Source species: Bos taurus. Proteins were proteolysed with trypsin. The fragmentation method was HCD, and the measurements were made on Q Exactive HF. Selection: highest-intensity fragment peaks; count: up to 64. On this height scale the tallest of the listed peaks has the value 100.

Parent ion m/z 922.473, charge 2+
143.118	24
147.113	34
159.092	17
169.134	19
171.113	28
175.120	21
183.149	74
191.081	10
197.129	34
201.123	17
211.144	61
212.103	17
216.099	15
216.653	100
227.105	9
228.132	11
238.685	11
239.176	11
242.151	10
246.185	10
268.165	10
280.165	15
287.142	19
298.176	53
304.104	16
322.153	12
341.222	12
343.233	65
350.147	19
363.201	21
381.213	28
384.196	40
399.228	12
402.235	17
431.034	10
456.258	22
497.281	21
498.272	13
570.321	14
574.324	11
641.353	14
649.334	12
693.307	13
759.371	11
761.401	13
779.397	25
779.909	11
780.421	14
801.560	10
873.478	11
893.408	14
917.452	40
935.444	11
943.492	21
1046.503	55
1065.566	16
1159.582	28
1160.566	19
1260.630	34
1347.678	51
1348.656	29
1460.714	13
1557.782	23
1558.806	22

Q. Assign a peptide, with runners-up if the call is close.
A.
#1 [Acetyl]-MLPLSTIESQETEPVK (high)

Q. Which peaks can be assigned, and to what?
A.
mz,ion
147.113,y1
246.185,y2
343.233,y3
917.452,y8
1046.503,y9
1159.582,y10
1260.630,y11
1347.678,y12
1557.782,y14
779.397,y14²⁺
287.142,b2
384.196,b3
497.281,b4
780.421,b7-H2O
280.165,int(PLS-H2O)
298.176,int(PLS)
641.353,int(PLSTIE)

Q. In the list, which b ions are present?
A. b2, b3 and b4.

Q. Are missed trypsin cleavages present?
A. Missed cleavages: none.